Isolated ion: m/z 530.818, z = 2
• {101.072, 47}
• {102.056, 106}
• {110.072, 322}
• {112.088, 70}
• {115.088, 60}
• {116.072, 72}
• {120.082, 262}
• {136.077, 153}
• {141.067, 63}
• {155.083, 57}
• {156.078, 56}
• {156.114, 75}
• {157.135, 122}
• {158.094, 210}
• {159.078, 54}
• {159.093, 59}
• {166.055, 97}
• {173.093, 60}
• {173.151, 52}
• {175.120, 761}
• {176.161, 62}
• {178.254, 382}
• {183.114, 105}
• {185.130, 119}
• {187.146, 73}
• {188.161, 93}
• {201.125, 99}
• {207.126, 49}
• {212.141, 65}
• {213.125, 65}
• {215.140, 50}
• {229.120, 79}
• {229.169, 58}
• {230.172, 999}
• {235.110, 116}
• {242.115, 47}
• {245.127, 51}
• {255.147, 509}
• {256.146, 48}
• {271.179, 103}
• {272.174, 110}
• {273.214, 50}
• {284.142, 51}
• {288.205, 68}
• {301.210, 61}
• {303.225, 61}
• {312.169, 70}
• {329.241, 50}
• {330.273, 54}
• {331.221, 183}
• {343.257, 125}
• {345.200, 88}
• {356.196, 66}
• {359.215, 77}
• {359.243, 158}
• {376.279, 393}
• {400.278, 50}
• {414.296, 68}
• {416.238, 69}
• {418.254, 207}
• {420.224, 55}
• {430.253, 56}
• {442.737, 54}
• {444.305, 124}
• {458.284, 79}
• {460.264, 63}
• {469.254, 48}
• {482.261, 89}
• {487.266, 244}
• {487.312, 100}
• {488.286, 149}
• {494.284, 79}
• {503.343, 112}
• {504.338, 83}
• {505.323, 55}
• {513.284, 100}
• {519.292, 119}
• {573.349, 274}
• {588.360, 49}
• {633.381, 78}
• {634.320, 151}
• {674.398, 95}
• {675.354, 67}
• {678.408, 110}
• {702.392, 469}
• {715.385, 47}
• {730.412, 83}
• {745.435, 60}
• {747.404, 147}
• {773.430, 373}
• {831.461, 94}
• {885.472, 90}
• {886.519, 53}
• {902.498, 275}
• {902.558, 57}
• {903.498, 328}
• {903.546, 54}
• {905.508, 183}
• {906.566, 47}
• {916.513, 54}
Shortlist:
1) (tmt)-TLEEALR (confidence 98%)
Mods: a TMT 6/10/11-plex tag on the N-terminus
Matched intensity: 34%
Backbone bonds with an ion: 6 of 6
Assignments: {"230.172": "intact tag", "175.120": "y1", "702.392": "b4", "773.430": "b5", "573.349": "b3", "158.094": "y1-NH3", "331.221": "b1", "359.243": "y3", "488.286": "y4", "444.305": "b2", "102.056": "E immonium", "271.179": "y2-NH3", "674.398": "a4", "730.412": "y6", "112.088": "R-NH3 immonium", "288.205": "y2", "303.225": "a1", "745.435": "a5", "886.519": "b6"}

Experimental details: The analysed material came from Desulfitobacterium hafniense DCB-2. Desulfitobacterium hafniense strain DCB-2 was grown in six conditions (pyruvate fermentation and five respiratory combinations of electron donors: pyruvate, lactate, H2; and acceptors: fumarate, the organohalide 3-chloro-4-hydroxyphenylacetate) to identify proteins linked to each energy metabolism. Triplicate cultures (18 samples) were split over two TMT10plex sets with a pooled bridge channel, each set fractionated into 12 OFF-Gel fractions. Sample conditions: strain: DCB-2; material: cells; extract: OFF-Gel peptide fraction; fraction: 01. For digestion, trypsin was used. The measurements used Orbitrap Fusion Lumos as the mass spectrometer and HCD for fragmentation.